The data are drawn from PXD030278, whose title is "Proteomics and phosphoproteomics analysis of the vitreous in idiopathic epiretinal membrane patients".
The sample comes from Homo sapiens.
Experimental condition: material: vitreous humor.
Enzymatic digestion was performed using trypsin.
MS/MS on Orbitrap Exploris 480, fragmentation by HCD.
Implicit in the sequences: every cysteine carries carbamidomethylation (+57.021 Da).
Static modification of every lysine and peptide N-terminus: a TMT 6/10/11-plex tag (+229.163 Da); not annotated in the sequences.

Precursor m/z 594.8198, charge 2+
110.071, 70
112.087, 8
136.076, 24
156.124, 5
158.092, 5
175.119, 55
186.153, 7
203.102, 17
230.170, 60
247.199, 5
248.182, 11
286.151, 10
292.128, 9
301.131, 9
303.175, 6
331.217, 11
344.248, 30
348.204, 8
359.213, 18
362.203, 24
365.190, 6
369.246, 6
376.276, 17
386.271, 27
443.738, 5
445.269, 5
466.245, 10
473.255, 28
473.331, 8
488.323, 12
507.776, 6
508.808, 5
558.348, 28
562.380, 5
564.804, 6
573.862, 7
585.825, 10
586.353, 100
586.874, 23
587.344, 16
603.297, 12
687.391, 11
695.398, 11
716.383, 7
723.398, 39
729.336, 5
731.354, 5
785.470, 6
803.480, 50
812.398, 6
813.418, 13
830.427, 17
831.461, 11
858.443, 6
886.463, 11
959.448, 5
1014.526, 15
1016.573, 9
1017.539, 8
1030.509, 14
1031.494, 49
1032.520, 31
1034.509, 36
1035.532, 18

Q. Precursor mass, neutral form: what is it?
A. From (m/z − 1.00728) × 2 we get 1187.625 Da.

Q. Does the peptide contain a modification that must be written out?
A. Modifications to report: none.

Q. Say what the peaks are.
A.
175.119  y1 +R
303.175  y2 +Q
466.245  y3 +Y
603.297  y4 +H
716.383  y5 +I
830.427  y6 +N
359.213  b1 +E
473.255  b2 +N
723.398  b4 +IH
362.203  b4(2+)
886.463  b5 +Y
443.738  b5(2+)
1014.526  b6 +Q
158.092  y1-NH3
286.151  y2-NH3
331.217  a1
558.348  a3
365.190  internal NIH
110.071  immonium H
112.087  immonium R-NH3
136.076  immonium Y
230.170  intact tag

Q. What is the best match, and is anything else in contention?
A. ENIHYQR
ID confidence: 0.99
Next best: none close

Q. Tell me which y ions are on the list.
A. y1, y2, y3, y4, y5 and y6.

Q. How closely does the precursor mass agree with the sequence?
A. The calculated m/z comes out at 594.8198, for an error of 0.0 ppm.